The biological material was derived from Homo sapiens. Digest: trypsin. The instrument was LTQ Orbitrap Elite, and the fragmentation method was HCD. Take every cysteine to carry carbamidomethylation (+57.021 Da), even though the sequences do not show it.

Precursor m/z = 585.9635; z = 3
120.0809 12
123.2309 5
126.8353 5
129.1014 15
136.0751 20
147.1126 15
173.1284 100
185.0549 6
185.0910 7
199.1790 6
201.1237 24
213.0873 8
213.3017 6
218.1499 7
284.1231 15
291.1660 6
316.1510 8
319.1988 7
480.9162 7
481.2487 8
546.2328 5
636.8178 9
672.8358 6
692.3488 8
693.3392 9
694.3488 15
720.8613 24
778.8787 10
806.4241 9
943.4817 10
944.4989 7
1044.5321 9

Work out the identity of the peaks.
  147.1126 y1 +K
  218.1499 y2 +A
  319.1988 y3 +T
  806.4241 y8
  943.4817 y9 +H
  1044.5321 y10 +T
  636.8178 y12(2+) +DL
  720.8613 y14(2+) +PA
  480.9162 y14(3+)
  201.1237 b2 +SL
  316.1510 b3 +D
  129.1014 y1-18
  694.3488 b7-18
  173.1284 a2
  185.0910 internal DP-28
  213.0873 internal DP
  284.1231 internal DPA
  481.2487 y14(3+) iso1

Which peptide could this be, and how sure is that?
SLDPADLTHDTTGLTAK, probability 99%